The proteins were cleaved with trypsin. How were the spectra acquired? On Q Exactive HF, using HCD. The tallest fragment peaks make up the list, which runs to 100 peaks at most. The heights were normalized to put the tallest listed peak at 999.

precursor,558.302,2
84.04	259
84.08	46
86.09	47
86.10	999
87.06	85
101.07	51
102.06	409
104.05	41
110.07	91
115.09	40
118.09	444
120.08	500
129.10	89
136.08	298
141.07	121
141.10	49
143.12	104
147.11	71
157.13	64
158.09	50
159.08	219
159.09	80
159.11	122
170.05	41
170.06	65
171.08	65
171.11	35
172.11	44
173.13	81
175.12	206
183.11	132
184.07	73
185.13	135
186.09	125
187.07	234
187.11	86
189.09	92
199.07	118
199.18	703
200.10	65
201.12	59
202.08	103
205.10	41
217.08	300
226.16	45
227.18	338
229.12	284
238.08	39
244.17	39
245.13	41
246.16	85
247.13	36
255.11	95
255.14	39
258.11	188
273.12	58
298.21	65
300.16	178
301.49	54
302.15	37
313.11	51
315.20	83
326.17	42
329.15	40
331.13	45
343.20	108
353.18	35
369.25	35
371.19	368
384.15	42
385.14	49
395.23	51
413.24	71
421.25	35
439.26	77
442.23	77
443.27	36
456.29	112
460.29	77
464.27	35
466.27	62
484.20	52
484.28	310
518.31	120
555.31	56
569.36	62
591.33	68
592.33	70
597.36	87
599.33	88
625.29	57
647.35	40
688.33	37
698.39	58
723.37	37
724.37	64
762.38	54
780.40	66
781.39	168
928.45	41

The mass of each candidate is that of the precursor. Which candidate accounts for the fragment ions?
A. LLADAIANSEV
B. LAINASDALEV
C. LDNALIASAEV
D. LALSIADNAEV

The answer is A, LLADAIANSEV. The b and y ion matches total 7 for A, 4 for B, 3 for C and 5 for D.

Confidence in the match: 0.99
Peak annotations: 86.10 (Imm-L/I) | 199.18 (a2) | 118.09 (y1) | 102.06 (Imm-E) | 371.19 (int. LADA) | 227.18 (b2) | 484.28 (b5) | 229.12 (y2-H2O) | 84.04 (Imm-E-H2O) | 258.11 (int. ADA) | 300.16 (int. LAD) | 255.11 (int. ANS-H2O) | 597.36 (b6) | 87.06 (Imm-N) | 413.24 (b4) | 298.21 (b3) | 466.27 (b5-H2O) | 273.12 (int. ANS) | 395.23 (b4-H2O) | 313.11 (int. NSE-H2O) | 331.13 (int. NSE) | 247.13 (y2)